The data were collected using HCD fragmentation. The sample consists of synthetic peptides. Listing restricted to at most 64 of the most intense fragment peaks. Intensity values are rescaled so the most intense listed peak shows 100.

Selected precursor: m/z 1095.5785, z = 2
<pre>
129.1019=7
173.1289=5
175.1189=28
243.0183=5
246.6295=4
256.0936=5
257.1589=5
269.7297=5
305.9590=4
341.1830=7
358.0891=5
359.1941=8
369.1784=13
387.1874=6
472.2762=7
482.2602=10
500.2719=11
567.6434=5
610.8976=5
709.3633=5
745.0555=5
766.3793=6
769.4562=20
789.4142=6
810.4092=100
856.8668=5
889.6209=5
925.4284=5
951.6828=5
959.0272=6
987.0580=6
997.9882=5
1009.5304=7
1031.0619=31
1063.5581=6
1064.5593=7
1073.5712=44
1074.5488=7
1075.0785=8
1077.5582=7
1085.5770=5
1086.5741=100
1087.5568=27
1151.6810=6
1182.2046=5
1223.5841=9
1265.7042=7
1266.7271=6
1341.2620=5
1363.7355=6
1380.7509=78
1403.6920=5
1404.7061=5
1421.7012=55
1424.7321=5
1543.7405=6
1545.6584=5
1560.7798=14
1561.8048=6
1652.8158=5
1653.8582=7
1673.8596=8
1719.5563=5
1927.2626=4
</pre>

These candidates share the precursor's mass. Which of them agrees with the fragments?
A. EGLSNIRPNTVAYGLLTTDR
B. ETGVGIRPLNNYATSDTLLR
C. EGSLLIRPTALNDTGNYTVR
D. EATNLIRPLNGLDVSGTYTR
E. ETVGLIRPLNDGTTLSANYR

EGSLLIRPTALNDTGNYTVR, labeled C.

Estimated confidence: 99%
Ions assigned: 175.1189 [y1], 256.0936 [b3-H2O], 257.1589 [y2-NH3], 359.1941 [a4], 369.1784 [b4-H2O], 387.1874 [b4], 472.2762 [a5], 482.2602 [b5-H2O], 500.2719 [b5], 709.3633 [y6], 769.4562 [b7], 789.4142 [y14++], 810.4092 [y7], 925.4284 [y8], 959.0272 [y17++], 1031.0619 [y19++], 1086.5741 [prec-H2O++], 1151.6810 [b11], 1223.5841 [y11], 1265.7042 [b12], 1363.7355 [b13-NH3], 1380.7509 [b13], 1403.6920 [y13-H2O], 1404.7061 [y13-H2O isotope], 1421.7012 [y13], 1560.7798 [y14-NH3], 1673.8596 [y15-NH3]